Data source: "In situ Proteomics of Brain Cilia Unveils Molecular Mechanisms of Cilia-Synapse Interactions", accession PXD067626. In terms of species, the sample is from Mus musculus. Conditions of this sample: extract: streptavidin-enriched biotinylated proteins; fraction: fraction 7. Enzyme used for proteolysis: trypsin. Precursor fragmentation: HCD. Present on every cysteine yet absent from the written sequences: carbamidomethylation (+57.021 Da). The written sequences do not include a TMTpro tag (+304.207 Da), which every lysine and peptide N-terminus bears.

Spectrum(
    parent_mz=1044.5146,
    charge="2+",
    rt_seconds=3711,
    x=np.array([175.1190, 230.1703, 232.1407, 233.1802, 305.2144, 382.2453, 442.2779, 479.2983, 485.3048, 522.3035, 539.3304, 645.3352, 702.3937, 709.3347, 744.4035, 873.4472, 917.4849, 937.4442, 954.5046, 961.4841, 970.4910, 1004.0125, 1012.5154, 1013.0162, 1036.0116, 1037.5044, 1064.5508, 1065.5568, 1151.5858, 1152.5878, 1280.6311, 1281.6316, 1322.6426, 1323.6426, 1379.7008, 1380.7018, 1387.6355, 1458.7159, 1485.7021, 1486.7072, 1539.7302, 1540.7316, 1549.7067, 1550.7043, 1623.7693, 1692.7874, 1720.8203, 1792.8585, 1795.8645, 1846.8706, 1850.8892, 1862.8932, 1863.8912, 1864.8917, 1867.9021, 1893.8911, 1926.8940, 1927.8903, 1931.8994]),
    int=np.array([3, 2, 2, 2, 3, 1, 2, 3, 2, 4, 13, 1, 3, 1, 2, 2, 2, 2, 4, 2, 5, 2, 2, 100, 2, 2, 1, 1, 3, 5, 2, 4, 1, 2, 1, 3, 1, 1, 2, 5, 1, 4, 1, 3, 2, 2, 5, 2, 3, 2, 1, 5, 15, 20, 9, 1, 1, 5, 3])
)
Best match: PM[Oxidation]CVESFSQYPPLGR
Confidence in the match: highly likely, 95%
PTMs: oxidation on M2
Chemical formula: C86[13C]7H143N21[15N]2O27S2
Calculated monoisotopic mass: 2087.0141 Da
Intensity explained: 21%
Cleavages seen: 11 of 14
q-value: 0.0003
Source protein: Elongation factor 1-alpha 2 (Eef1a2, P62631)
Position in protein: 409-423
Taxon: Mus musculus
Measured neutral mass: 2087.015 Da
Matched peaks:
* 175.1190 = y1
* 232.1407 = y2
* 305.2144 = intact tag
* 442.2779 = y4
* 485.3048 = b2-64
* 522.3035 = y5-17
* 539.3304 = y5
* 645.3352 = b3-64
* 702.3937 = y6
* 709.3347 = b3
* 744.4035 = b4-64
* 873.4472 = b5-64
* 917.4849 = y8
* 937.4442 = b5
* 1012.5154 = parent-64^2
* 1036.0116 = parent-17^2
* 1064.5508 = y9
* 1065.5568 = y9 isotope
* 1151.5858 = y10
* 1280.6311 = y11
* 1322.6426 = b9-64
* 1323.6426 = b9-64 isotope
* 1379.7008 = y12
* 1485.7021 = b10-64
* 1539.7302 = y13
* 1549.7067 = b10